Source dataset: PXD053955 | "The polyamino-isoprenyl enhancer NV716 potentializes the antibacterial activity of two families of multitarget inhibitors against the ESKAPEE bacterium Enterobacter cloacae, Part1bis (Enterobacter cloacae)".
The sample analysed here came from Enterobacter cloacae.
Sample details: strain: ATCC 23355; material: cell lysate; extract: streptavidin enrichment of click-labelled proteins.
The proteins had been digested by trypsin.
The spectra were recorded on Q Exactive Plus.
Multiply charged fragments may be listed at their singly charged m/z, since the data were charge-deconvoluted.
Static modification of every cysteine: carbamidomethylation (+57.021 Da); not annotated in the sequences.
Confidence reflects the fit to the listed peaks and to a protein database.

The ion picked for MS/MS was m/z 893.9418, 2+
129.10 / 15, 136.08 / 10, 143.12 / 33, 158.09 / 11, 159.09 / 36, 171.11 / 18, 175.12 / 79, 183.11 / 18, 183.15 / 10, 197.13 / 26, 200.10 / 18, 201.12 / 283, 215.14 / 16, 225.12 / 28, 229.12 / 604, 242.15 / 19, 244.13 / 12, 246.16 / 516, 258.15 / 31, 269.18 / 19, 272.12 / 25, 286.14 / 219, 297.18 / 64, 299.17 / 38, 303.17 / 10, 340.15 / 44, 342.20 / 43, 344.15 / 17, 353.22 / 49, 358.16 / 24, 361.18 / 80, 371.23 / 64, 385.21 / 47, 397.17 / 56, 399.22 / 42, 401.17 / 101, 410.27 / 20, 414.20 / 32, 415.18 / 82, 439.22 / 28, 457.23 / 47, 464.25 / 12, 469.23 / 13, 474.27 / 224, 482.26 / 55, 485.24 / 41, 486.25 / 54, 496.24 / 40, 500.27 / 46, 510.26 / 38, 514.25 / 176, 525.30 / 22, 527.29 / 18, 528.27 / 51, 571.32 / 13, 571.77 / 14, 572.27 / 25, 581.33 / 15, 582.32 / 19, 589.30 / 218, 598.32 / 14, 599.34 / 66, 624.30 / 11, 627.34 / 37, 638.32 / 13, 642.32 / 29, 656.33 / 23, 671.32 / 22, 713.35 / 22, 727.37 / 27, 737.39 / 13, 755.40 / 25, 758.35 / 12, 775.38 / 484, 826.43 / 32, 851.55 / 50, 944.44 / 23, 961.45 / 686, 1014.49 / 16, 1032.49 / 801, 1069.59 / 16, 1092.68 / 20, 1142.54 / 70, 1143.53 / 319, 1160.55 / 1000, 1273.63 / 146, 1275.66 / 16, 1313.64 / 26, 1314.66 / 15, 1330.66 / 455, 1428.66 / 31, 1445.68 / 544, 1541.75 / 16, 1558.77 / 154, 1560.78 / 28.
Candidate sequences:
- VEIDGIQAWWDLDAR, 99%
Mods: none | Chemical formula: C81H119N21O25 | Theoretical neutral mass: 1785.8686 Da | Mass error: +0.3 ppm | Source protein: Isoleucine--tRNA ligase (ileS, A0A7H8U9I7) | Location: 500-514 | Protein's organism: Enterobacter cloacae | Residues whose order the peaks leave open: V1-E2
Marked peaks:
- GI-CO internal, 143.12
- y1-NH3, 158.09
- W immonium, 159.09
- GI internal, 171.11
- y1, 175.12
- QA internal, 200.10
- a2, 201.12
- b2, 229.12
- IQ internal, 242.15
- y2, 246.16
- IDG internal, 286.14
- GIQ internal, 299.17
- EID-H2O internal, 340.15
- b3, 342.20
- y3-NH3, 344.15
- EID internal, 358.16
- y3, 361.18
- IDGI internal, 399.22
- DGIQ internal, 414.20
- EIDG internal, 415.18
- b4-H2O, 439.22
- b4, 457.23
- y4, 474.27
- a5, 486.25
- b5-H2O, 496.24
- b5, 514.25
- y9-H2O^2, 571.77
- y5-NH3, 572.27
- y5, 589.30
- a6, 599.34
- b6, 627.34
- b7-H2O, 737.39
- b7, 755.40
- y6-NH3, 758.35
- y6, 775.38
- b8, 826.43
- y7, 961.45
- y8-H2O, 1014.49
- y8, 1032.49
- y9-H2O, 1142.54
- y9-NH3, 1143.53
- y9, 1160.55
- y10, 1273.63
- y11, 1330.66
- y12-NH3, 1428.66
- y12, 1445.68
- y13, 1558.77